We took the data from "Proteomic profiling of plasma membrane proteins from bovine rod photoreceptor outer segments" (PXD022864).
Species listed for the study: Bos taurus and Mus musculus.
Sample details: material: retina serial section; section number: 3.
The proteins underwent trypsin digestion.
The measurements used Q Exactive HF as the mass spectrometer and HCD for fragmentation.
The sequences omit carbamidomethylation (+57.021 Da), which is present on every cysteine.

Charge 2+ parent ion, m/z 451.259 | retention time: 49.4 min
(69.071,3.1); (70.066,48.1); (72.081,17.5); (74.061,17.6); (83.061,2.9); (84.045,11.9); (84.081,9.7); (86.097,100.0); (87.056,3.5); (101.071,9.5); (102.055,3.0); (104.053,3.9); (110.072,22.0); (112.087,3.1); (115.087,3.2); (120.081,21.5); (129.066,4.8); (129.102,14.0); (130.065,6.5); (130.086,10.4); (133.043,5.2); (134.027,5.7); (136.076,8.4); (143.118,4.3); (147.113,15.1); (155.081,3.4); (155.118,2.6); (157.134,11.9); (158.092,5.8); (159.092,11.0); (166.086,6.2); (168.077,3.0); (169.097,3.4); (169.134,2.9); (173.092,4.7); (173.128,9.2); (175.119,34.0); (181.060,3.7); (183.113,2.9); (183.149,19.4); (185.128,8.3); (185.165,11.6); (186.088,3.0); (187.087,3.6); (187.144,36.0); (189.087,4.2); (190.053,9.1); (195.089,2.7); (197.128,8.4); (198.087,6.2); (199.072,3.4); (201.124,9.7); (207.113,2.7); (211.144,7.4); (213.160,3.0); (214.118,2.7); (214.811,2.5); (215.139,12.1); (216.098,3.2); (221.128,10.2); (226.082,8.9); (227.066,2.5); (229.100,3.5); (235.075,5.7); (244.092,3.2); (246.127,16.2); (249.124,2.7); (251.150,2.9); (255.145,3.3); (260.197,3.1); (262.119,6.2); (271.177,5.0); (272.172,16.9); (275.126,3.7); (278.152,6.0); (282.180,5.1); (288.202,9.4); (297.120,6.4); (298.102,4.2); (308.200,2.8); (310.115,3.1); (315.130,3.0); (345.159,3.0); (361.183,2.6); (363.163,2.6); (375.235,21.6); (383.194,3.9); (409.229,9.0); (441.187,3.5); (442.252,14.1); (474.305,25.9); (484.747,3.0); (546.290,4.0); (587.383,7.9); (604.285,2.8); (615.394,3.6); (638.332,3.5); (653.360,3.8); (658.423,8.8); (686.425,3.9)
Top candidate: QDALVSLR
Reliability: 0.99
Calculated monoisotopic mass: 900.5029 Da | Matched intensity: 35% | Backbone bonds with an ion: 6 of 7 | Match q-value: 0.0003 | Observed mass: 900.503 Da | Residues whose order the peaks leave open: Q1-D2
Fragment assignments: 175.119 -> y1, 288.202 -> y2, 375.235 -> y3, 474.305 -> y4, 587.383 -> y5, 658.423 -> y6, 244.092 -> b2, 315.130 -> b3, 158.092 -> y1-NH3, 271.177 -> y2-NH3, 226.082 -> b2-H2O, 227.066 -> b2-NH3, 297.120 -> b3-H2O, 298.102 -> b3-NH3, 101.071 -> a1, 216.098 -> a2, 442.252 -> p-H2O++, 72.081 -> immonium V, 84.045 -> immonium Q-NH3, 86.097 -> immonium L/I, 112.087 -> immonium R-NH3